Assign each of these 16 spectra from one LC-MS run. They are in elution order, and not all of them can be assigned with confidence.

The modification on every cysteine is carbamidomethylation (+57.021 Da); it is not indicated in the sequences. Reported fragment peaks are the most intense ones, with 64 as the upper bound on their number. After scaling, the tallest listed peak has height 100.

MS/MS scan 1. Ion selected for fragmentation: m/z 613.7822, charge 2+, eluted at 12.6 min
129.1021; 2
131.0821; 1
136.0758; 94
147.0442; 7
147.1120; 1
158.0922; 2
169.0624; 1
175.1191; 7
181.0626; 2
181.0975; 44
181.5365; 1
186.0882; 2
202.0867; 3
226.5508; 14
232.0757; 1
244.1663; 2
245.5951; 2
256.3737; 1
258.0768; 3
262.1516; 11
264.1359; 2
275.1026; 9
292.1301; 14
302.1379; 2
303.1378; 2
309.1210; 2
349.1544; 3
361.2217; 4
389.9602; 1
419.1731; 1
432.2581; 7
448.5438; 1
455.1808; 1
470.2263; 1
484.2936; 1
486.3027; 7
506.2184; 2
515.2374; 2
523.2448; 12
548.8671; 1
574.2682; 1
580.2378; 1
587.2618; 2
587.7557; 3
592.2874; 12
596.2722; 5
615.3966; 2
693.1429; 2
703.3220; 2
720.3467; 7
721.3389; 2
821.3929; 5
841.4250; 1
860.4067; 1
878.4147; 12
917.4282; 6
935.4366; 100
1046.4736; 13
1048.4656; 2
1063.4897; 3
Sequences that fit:
1. YQGGTQCAVSR (75%)
Ions assigned: 136.08 [Y immonium]; 158.09 [y1-NH3]; 175.12 [y1]; 186.09 [internal-QG]; 232.08 [internal-CA]; 262.15 [y2]; 264.14 [a2]; 275.10 [b2-NH3]; 292.13 [b2]; 349.15 [b3]; 361.22 [y3]; 432.26 [y4]; 523.24 [y10-H2O^2+]; 592.29 [y5]; 703.32 [y6-NH3]; 720.35 [y6]; 821.39 [y7]; 860.41 [y8-H2O]; 878.41 [y8]; 917.43 [y9-H2O]; 935.44 [y9]; 1046.47 [y10-NH3]; 1063.49 [y10]

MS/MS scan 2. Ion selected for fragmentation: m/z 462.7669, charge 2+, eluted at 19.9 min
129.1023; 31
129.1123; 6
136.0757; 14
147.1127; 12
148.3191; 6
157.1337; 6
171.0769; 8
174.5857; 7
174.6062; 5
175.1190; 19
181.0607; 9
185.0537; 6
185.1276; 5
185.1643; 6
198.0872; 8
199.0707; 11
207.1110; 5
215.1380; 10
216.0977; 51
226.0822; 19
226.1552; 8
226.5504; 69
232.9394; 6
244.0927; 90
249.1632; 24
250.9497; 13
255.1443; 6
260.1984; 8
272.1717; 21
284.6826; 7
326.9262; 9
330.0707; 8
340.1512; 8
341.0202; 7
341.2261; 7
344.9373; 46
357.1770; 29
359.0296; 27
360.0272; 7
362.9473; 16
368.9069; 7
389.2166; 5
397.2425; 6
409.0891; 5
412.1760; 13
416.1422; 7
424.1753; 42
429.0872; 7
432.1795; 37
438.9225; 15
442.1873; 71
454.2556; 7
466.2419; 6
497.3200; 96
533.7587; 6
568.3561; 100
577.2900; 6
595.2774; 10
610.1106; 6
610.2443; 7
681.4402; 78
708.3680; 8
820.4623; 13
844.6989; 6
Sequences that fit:
1. NEIAPKPR (95%)
Ions assigned: 129.11 [R immonium]; 157.13 [internal-IA-CO]; 175.12 [y1]; 185.13 [internal-IA]; 216.10 [a2]; 226.08 [b2-H2O]; 226.16 [internal-PK]; 244.09 [b2]; 249.16 [y4^2+]; 255.14 [y2-NH3]; 272.17 [y2]; 284.68 [y5^2+]; 340.15 [b3-NH3]; 341.23 [y6^2+]; 357.18 [b3]; 454.26 [precursor-NH3^2+]; 497.32 [y4]; 568.36 [y5]; 681.44 [y6]

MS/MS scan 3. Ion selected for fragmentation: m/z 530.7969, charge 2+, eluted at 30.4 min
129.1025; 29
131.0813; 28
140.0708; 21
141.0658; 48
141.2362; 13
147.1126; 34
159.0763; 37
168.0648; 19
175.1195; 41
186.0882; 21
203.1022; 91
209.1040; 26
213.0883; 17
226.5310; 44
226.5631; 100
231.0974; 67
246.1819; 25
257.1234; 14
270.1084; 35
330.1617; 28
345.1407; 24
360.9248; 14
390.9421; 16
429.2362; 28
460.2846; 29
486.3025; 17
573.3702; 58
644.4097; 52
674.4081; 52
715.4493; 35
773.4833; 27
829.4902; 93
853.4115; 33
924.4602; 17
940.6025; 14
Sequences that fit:
1. TENAAITLAR with an M+1 precursor (99%)
Protein: Transcription factor (FOMPIDRAFT_1038218, S8DUM3)
Ions assigned: 175.12 [y1]; 186.09 [internal-NA]; 203.10 [a2]; 213.09 [b2-H2O]; 231.10 [b2]; 257.12 [internal-NAA]; 345.14 [b3]; 460.28 [y4]; 573.37 [y5]; 644.41 [y6]; 715.45 [y7]; 829.49 [y8]

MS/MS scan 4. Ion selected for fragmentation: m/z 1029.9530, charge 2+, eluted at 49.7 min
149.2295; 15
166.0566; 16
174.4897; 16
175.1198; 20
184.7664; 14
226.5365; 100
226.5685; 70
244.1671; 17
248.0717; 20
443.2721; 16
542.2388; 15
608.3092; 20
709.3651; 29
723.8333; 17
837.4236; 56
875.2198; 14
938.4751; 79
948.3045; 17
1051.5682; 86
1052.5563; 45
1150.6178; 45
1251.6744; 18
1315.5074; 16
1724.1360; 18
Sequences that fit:
1. SCCNGDNTVLTGATGGTAFR (90%)
Protein: Uncharacterized protein (FOMPIDRAFT_1023367, S8EDJ6)
Ions assigned: 175.12 [y1]; 248.07 [b2]; 608.31 [y6]; 709.37 [y7]; 837.42 [y9]; 938.48 [y10]; 1051.57 [y11]; 1150.62 [y12]; 1251.67 [y13]

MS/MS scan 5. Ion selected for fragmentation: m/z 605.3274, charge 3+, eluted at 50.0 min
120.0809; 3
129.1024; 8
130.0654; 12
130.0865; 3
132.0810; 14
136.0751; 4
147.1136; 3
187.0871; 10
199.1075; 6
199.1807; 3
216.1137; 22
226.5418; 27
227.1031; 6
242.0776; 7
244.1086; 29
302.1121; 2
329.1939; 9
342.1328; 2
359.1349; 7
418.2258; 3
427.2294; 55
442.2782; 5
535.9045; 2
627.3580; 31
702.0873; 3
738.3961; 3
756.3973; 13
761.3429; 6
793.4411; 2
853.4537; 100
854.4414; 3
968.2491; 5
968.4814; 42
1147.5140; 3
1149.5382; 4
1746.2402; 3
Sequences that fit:
1. VKIMKGWDPEGQLGPR with an M+3 precursor (90%)
Ions assigned: 199.11 [internal-PE-CO]; 216.11 [internal-GW-CO]; 227.10 [internal-PE]; 244.11 [internal-GW]; 302.11 [internal-WD]; 329.19 [y3]; 342.13 [internal-DPE]; 359.13 [internal-GWD]; 418.23 [y8-H2O^2+]; 427.23 [y8^2+]; 442.28 [y4]; 627.36 [y6]; 738.40 [y7-H2O]; 756.40 [y7]; 853.45 [y8]; 968.48 [y9]

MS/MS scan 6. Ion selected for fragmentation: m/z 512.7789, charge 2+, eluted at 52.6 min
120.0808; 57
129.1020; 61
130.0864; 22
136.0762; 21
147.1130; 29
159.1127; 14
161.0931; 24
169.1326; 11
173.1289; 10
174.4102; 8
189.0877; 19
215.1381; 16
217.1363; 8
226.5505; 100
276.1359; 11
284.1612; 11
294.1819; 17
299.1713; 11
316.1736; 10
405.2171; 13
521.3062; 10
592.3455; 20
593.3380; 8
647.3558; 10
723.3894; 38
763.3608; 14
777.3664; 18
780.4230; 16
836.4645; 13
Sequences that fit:
1. TSIMAVQFK (99%)
Protein: Proteasome subunit beta (FOMPIDRAFT_1022687, S8EE17)
Ions assigned: 120.08 [F immonium]; 129.10 [y1-H2O]; 130.09 [y1-NH3]; 147.11 [y1]; 161.09 [a2]; 189.09 [b2]; 276.14 [internal-QF]; 284.16 [b3-H2O]; 294.18 [y2]; 299.17 [internal-AVQ]; 405.22 [y3-NH3]; 521.31 [y4]; 592.35 [y5]; 723.39 [y6]; 836.46 [y7]

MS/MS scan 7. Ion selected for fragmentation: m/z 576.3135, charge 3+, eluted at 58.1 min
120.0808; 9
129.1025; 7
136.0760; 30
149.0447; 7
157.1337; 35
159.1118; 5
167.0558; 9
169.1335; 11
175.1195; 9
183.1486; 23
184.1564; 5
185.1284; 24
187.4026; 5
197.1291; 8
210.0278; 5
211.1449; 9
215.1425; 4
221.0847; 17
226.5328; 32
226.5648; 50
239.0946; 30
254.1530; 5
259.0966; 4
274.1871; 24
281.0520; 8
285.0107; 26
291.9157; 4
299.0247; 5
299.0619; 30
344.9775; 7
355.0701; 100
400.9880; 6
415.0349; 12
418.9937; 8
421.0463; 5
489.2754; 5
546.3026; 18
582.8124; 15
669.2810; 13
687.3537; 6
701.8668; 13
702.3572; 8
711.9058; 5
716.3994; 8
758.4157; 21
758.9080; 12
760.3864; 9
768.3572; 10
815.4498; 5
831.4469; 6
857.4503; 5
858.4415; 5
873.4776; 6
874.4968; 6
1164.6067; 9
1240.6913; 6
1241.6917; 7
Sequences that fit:
1. ALYTIPGHLSNVADVR with an M+1 precursor (75%)
Ions assigned: 136.08 [Y immonium]; 157.13 [a2]; 175.12 [y1]; 185.13 [b2]; 274.19 [y2]; 582.81 [y11^2+]; 716.40 [b7]; 760.39 [y7]; 873.48 [y8]; 1164.61 [y11]

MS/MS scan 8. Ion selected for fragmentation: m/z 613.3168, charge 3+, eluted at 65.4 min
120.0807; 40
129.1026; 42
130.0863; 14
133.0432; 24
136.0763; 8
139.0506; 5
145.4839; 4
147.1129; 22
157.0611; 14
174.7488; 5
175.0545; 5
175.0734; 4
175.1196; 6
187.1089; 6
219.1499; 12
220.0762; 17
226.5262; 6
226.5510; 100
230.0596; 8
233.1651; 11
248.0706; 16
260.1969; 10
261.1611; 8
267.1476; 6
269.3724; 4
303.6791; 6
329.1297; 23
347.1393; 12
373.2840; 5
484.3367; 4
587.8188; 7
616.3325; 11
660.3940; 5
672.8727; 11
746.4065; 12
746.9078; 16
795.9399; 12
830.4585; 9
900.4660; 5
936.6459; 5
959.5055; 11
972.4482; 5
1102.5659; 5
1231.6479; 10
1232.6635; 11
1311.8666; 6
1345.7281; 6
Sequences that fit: no peptide assigned

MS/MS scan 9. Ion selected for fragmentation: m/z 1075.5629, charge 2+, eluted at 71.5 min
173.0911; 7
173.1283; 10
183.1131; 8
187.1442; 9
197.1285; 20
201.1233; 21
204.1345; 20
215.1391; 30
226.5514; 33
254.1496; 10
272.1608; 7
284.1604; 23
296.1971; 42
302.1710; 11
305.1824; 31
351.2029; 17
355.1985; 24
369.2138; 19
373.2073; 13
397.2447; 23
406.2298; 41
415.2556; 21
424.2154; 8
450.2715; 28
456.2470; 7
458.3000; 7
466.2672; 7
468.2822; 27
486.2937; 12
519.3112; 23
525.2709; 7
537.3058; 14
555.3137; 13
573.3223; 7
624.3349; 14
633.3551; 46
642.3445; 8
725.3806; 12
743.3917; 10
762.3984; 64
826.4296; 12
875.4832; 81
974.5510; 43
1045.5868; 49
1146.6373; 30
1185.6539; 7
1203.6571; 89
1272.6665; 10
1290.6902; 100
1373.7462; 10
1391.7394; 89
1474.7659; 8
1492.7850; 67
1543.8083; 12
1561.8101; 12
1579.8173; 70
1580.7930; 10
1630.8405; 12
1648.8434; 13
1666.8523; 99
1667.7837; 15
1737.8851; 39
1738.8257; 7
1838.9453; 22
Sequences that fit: unidentified

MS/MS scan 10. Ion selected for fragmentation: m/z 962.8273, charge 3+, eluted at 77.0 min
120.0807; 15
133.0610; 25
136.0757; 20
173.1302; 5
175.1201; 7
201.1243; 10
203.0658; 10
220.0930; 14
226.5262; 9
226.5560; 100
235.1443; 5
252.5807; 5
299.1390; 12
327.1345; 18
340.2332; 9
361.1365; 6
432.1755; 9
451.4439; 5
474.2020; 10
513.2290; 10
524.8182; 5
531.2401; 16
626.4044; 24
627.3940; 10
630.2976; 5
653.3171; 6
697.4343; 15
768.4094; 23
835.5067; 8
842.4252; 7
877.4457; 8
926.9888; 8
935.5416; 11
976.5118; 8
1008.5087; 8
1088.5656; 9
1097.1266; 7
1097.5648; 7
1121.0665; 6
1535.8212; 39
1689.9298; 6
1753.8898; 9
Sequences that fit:
1. VTGSDAIQ[Deamidated]LYVAMPSTSDLTHAPLQLR with an M+1 precursor (75%)
2. VTGSDAIQLYVAMPSTSDLTHAPLQLR with an M+2 precursor (10%)
Protein: beta-glucosidase (FOMPIDRAFT_80649, S8DU32)
Ions assigned (top candidate): 136.08 [Y immonium]; 173.13 [a2]; 175.12 [y1]; 201.12 [b2]; 361.14 [internal-TGSD]; 513.23 [b6-H2O]; 524.82 [y9^2+]; 531.24 [b6]; 626.40 [y5]; 697.43 [y6]; 768.41 [y14^2+]; 935.54 [y8]; 1535.82 [y14]

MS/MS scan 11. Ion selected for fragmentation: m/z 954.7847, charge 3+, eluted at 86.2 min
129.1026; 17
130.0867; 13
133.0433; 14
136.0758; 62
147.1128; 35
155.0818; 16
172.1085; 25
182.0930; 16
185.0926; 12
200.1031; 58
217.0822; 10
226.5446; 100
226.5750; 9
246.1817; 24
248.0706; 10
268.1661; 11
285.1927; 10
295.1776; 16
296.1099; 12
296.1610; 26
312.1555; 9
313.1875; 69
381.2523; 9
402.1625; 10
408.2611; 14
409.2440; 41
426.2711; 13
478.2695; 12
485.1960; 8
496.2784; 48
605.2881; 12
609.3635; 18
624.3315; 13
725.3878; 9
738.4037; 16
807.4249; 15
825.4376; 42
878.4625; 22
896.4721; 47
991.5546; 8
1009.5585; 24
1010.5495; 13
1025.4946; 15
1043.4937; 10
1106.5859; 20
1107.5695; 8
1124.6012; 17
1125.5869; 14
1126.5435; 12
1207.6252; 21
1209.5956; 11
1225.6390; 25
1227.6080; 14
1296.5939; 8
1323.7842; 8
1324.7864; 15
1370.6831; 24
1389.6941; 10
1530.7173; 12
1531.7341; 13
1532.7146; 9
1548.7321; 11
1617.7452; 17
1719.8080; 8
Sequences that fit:
1. QAILSETGGGETTSCYT[Dehydrated]DLASELSYVK (45%)
2. QAILSETGGGETTSCYTD[Dehydrated]LASELSYVK (25%)
3. QAILSETGGGETTS[Dehydrated]CYTDLASELSYVK (10%)
Ions assigned (top candidate): 129.10 [y1-H2O]; 130.09 [y1-NH3]; 133.04 [C(cam) immonium]; 136.08 [Y immonium]; 147.11 [y1]; 172.11 [a2]; 182.09 [b2-H2O]; 200.10 [b2]; 217.08 [internal-SE]; 246.18 [y2]; 248.07 [internal-SC]; 285.19 [a3]; 295.18 [b3-H2O]; 296.16 [b3-NH3]; 312.16 [internal-T[Dehydrated]DL]; 313.19 [b3]; 408.26 [b4-H2O]; 409.24 [y3]; 426.27 [b4]; 478.27 [y4-H2O]; 496.28 [y4]; 609.36 [y5]; 624.33 [b6-H2O]; 725.39 [b7-H2O]; 738.40 [y6]; 807.42 [y7-H2O]; 825.44 [y7]; 878.46 [y8-H2O]; 896.47 [y8]; 991.55 [y9-H2O]; 1009.56 [y9]; 1025.49 [b11-H2O]; 1043.49 [b11]; 1126.54 [b12-H2O]; 1207.63 [y11]; 1370.68 [y12]; 1530.72 [y13]; 1617.75 [y14]

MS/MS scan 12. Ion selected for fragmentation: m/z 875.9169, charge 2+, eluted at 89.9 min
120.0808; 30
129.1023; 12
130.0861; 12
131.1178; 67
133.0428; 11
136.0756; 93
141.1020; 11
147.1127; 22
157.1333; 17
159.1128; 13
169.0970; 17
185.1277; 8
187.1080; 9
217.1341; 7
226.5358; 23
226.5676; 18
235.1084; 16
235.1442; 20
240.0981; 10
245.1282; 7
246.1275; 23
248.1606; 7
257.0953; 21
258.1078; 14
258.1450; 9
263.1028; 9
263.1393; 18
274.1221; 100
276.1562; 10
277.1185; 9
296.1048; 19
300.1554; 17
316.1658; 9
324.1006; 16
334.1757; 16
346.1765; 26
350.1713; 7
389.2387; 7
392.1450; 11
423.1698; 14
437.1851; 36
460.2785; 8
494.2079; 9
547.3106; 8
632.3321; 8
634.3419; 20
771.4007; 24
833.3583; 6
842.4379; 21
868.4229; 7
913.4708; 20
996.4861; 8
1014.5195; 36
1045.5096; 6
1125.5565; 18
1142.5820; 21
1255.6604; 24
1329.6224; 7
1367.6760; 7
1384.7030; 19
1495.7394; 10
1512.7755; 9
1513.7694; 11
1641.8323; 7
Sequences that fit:
1. SVYASDAEYFEDLIK with an M+1 precursor (55%)
Ions assigned: 120.08 [F immonium]; 129.10 [y1-H2O]; 130.09 [y1-NH3]; 136.08 [Y immonium]; 147.11 [y1]; 159.11 [a2]; 169.10 [b2-H2O]; 187.11 [b2]; 350.17 [b3]; 1329.62 [y11]

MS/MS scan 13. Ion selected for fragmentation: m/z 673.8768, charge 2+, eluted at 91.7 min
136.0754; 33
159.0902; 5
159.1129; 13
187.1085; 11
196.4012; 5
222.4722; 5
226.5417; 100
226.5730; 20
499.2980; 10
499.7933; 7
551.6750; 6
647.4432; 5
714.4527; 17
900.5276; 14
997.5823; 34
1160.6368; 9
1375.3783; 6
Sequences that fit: unidentified

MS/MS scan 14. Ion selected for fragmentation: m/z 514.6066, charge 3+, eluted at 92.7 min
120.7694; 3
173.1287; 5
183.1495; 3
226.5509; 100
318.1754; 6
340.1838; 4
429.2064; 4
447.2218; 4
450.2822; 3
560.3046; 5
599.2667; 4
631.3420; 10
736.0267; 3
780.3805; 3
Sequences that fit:
1. PIEEELSLAIENGK (90%)
Protein: Elongation factor 2 (FOMPIDRAFT_1023239, S8E972)
Ions assigned: 183.15 [a2]; 318.18 [y3]; 340.18 [b3]; 429.21 [y4-H2O]; 447.22 [y4]; 560.30 [y5]; 631.34 [y6]; 780.38 [b7-H2O]

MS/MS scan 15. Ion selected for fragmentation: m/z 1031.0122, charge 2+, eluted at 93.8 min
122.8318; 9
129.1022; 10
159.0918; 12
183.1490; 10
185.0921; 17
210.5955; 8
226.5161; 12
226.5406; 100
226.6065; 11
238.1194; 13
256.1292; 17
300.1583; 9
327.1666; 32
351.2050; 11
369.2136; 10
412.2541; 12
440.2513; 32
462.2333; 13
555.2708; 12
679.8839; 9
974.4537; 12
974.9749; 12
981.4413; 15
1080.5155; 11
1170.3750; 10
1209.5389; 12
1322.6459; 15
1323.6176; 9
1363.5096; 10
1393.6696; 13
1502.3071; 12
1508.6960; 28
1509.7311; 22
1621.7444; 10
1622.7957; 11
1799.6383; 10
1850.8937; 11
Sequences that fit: none found

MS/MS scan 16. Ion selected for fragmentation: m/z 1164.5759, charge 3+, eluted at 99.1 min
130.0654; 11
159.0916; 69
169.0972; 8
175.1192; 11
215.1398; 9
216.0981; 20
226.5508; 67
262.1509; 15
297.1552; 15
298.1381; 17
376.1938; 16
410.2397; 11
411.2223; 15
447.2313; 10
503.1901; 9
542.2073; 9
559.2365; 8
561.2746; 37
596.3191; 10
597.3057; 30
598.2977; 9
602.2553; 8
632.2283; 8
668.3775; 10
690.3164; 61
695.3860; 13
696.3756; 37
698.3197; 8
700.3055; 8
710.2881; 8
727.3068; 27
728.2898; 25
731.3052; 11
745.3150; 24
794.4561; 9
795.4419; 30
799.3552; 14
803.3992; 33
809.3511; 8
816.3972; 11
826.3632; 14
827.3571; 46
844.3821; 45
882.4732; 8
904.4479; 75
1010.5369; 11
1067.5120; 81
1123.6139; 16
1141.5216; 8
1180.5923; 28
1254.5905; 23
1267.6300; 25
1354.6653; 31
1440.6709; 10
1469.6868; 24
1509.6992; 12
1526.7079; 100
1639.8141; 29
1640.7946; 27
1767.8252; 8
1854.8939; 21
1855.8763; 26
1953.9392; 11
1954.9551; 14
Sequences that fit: unassigned

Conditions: The sample comes from Fomitopsis pinicola. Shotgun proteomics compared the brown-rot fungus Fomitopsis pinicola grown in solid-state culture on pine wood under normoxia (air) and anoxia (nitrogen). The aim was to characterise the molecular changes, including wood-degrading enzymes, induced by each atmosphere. Proteins were subjected to digestion with trypsin. Mass spectrometer: Orbitrap Exploris 480.